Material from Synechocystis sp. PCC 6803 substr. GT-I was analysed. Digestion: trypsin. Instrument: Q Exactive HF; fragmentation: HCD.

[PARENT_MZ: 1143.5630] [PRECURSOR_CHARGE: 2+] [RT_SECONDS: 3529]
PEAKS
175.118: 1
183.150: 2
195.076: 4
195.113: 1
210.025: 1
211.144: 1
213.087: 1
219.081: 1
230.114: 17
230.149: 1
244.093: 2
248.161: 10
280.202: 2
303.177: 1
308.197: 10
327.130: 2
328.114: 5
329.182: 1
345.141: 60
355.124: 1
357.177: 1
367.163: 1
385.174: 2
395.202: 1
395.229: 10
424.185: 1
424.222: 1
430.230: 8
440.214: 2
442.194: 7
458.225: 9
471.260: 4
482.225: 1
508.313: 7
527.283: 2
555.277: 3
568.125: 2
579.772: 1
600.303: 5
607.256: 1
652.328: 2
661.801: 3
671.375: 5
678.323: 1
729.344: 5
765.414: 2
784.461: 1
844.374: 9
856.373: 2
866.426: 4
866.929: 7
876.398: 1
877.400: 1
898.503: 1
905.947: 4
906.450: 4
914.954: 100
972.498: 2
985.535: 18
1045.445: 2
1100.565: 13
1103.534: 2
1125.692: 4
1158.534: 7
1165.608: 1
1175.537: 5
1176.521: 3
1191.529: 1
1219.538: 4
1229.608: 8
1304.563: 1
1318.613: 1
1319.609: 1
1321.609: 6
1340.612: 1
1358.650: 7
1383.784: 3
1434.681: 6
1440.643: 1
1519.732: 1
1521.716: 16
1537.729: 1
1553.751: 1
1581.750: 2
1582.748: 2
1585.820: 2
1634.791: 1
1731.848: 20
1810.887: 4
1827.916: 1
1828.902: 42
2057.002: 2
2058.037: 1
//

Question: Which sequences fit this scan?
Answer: TQDLPPIYEEN(deam)SNLYLFTK (high)

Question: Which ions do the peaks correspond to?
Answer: 183.15 [LP-CO internal]; 195.11 [PP internal]; 211.14 [LP internal]; 213.09 [b2-NH3]; 230.11 [b2]; 230.15 [y2-H2O]; 244.09 [QD internal]; 248.16 [y2]; 308.20 [LPP internal]; 327.13 [b3-H2O]; 328.11 [b3-NH3]; 345.14 [b3]; 357.18 [QDL internal]; 395.23 [y3]; 424.22 [YLF internal]; 430.23 [a4]; 440.21 [b4-H2O]; 458.23 [b4]; 471.26 [PPIY internal]; 508.31 [y4]; 527.28 [a5]; 555.28 [b5]; 600.30 [PPIYE internal]; 652.33 [b6]; 671.38 [y5]; 729.34 [PPIYEE internal]; 765.41 [b7]; 784.46 [y6]; 866.43 [y14++]; 866.93 [y14++ isotope]; 898.50 [y7]; 905.95 [y15-H2O++]; 906.45 [y15-H2O++ isotope]; 914.95 [y15++]; 985.54 [y8]; 1100.57 [y9]; 1229.61 [y10]; 1358.65 [y11]; 1521.72 [y12]; 1634.79 [y13]; 1731.85 [y14]; 1810.89 [y15-H2O]; 1828.90 [y15]; 2057.00 [y17]

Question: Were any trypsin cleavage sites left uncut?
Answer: Zero missed sites.

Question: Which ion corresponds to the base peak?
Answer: The peak at m/z 914.954 comes from y15++, that is, the last 15 residues (PPIYEENSNLYLFTK), charge 2+.

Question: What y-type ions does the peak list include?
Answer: y2, y3, y4, y5, y6, y7, y8, y9, y10, y11, y12, y13, y14, y15 and y17.